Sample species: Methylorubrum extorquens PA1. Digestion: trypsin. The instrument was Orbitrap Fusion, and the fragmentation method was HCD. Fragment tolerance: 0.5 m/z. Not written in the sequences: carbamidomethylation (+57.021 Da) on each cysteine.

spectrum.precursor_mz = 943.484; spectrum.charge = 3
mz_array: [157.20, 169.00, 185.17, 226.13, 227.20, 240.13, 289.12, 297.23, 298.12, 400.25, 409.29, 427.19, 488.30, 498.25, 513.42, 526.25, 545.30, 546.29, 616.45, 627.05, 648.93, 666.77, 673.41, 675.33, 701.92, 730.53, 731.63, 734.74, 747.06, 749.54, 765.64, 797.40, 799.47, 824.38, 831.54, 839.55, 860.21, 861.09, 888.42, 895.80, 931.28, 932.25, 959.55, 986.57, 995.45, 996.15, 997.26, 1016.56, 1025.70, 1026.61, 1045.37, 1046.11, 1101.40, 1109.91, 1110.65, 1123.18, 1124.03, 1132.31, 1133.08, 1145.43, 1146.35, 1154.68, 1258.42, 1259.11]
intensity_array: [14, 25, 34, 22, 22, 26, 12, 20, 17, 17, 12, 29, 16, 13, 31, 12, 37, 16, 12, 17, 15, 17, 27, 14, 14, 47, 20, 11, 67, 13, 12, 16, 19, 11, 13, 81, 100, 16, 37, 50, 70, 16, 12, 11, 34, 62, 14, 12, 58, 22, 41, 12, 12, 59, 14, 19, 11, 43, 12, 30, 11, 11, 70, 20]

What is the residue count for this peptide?
Residues: 27.

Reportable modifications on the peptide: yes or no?
No, nothing to report.

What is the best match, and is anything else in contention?
IAEPEAEVEAAPEPVAAEPEPAAEKKR 0.99

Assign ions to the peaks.
157.20 a2 or y1-H2O | 185.17 b2 | 513.42 y9^2 | 648.93 y12^2 | 747.06 y14^2 | 799.47 y7 | 839.55 b8 | 860.21 y16^2 | 895.80 y17^2 | 931.28 y18^2 | 995.45 y19^2 | 1025.70 y9 | 1026.61 y9 isotope | 1045.37 y20^2 | 1109.91 y21^2 | 1110.65 b11 | 1145.43 y22^2 | 1154.68 y10 | 1258.42 y24^2

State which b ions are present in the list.
b2, b8 and b11.